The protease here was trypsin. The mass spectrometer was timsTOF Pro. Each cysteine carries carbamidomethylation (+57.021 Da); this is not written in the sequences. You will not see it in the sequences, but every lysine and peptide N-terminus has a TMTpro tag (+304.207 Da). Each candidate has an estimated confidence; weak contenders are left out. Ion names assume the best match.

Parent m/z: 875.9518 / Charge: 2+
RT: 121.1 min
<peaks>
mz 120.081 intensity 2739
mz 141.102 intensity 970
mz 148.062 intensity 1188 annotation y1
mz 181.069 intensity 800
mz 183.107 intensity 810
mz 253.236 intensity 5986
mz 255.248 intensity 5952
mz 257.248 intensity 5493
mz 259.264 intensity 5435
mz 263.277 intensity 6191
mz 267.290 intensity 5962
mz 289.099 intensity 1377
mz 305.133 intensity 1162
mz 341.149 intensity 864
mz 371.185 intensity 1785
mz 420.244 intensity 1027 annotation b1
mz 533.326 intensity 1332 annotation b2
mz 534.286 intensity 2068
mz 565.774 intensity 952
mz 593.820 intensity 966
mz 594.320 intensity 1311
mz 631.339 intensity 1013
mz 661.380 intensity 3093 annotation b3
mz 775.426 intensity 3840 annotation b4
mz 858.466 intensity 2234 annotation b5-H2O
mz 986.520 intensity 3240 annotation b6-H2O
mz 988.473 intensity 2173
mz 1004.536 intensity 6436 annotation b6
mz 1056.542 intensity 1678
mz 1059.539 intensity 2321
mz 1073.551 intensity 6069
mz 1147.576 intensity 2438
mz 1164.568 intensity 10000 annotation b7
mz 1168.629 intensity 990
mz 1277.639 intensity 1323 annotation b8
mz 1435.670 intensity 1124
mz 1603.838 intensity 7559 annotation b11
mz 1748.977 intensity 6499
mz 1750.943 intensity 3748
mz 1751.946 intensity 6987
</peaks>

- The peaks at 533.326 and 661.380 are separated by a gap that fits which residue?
  Observed difference: 128.054. Matching residue: glutamine (Q). Residue mass: 128.059.

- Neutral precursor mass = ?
  Taking the proton mass 1.00728 off the m/z and then multiplying by 2 gives 1749.889 Da.

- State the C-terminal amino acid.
  The residue is glutamate (E).

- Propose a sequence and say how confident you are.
  DIQNTQCLLNVE - almost certain, 99%